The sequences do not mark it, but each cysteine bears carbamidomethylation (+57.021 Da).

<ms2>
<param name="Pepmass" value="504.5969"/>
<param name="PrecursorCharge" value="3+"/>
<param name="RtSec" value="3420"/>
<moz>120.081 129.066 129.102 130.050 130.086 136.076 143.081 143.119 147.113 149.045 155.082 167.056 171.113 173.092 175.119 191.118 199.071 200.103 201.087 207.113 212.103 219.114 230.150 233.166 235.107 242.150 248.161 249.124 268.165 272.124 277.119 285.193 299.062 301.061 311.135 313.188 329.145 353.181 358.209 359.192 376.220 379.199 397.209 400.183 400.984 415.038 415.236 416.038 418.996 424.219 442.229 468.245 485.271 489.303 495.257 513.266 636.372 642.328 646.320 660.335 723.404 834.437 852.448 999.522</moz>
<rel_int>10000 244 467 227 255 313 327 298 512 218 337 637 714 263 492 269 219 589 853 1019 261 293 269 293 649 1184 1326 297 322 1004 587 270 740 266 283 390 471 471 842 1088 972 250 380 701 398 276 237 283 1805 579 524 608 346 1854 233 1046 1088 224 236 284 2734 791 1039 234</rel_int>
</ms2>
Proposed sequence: LGAAEAFESFLQTK
Confidence: 99%
Modifications: none | Theoretical neutral mass: 1510.7668 Da | Precursor error: +1.4 ppm | Explained intensity: 78% | From protein: 2-oxoglutarate dehydrogenase, E1 component (SucA) (sucA, Q0RD67) | Position in protein: 549-562 | Species: Frankia alni | Order taken from the database: L1-G2
Assigned peaks:
120.081 imm. F
129.066 int GA
129.102 y1-H2O
130.086 y1-NH3
143.081 int AA
143.119 a2
147.113 y1
171.113 b2
173.092 int AE-CO
191.118 int AF-CO
200.103 int GAA
201.087 int AE
207.113 int SF-CO
219.114 int AF
230.150 y2-H2O
235.107 int SF
242.150 b3
248.161 y2
249.124 int FE-CO
272.124 int AAE
277.119 int FE
285.193 a4
313.188 b4
329.145 int GAAE
358.209 y3-H2O
359.192 y3-NH3
376.220 y3
424.219 b5-H2O
442.229 b5
485.271 a6
489.303 y4
495.257 b6-H2O
513.266 b6
636.372 y5
642.328 b7-H2O
660.335 b7
723.404 y6
834.437 y7-H2O
852.448 y7
999.522 y8

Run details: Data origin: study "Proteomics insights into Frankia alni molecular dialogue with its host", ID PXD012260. Organism: Frankia alni ACN14a. Sample conditions: strain: ACN14a. Digested with trypsin. The measurements were made on Q Exactive.